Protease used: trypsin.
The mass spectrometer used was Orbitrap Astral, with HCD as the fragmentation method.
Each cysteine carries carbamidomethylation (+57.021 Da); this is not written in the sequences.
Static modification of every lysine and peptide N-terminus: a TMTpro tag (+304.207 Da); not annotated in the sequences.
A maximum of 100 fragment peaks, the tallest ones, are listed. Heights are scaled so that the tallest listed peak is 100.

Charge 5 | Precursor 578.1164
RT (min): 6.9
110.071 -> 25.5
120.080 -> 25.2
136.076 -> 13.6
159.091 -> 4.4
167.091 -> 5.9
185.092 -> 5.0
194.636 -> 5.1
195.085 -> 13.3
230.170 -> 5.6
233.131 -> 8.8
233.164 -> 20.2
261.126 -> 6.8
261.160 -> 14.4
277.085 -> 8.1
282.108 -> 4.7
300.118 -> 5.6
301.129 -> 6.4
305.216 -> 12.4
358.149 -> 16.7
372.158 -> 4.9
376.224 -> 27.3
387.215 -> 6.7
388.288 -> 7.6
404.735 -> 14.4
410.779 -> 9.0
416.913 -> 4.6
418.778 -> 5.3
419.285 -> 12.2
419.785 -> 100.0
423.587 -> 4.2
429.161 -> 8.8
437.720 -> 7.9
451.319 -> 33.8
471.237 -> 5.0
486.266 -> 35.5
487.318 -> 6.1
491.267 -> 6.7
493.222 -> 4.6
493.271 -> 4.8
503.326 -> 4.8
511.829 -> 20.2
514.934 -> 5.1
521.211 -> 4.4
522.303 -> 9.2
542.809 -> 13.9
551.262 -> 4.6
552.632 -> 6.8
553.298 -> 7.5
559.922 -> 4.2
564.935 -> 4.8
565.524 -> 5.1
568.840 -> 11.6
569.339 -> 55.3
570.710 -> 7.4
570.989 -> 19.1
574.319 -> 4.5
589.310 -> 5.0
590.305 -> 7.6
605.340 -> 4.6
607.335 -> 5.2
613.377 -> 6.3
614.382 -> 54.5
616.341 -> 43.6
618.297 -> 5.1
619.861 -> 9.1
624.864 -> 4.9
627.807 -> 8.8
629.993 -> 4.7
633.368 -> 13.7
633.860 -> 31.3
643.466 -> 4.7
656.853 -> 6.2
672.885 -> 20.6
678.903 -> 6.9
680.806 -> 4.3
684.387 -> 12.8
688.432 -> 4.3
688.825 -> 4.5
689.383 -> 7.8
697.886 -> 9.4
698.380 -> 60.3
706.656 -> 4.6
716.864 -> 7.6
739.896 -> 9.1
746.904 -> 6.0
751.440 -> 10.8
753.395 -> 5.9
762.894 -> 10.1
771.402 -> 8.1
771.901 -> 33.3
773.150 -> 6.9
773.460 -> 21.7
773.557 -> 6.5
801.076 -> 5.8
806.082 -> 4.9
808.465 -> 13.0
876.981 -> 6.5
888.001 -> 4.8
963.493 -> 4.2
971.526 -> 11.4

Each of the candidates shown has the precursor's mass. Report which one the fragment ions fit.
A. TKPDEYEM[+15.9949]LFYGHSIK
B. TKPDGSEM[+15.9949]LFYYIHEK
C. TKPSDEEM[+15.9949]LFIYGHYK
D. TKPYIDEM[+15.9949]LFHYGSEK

Option C. b and y ions matched: 3 for A, 2 for B, 17 for C and 2 for D.

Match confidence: confident, 99%
Labelled peaks:
110.071: immonium H
120.080: immonium F
136.076: immonium Y
167.091: int(GH-CO)
185.092: int(PS)
195.085: int(GH)
233.131: int(M[+15.9949]L-CO)
233.164: int(LF-CO)
261.126: int(M[+15.9949]L)
261.160: int(LF)
277.085: int(EM[+15.9949])
282.108: int(PSD-H2O)
300.118: int(PSD)
301.129: int(HY)
305.216: intact tag
358.149: int(YGH)
376.224: y3(2+)
404.735: y4(2+)
410.779: b2-H2O(2+)
419.785: b2(2+)
429.161: int(PSDE)
451.319: y1
471.237: int(IYGH)
486.266: y5(2+)
511.829: b4(2+)
521.211: int(YGHY)
542.809: y6(2+)
569.339: b5(2+)
614.382: y2
616.341: y7(2+)
633.860: b6(2+)
672.885: y8(2+)
689.383: b7-H2O(2+)
698.380: b7(2+)
751.440: y3
762.894: b8-H2O(2+)
771.901: b8(2+)
808.465: y4
971.526: y5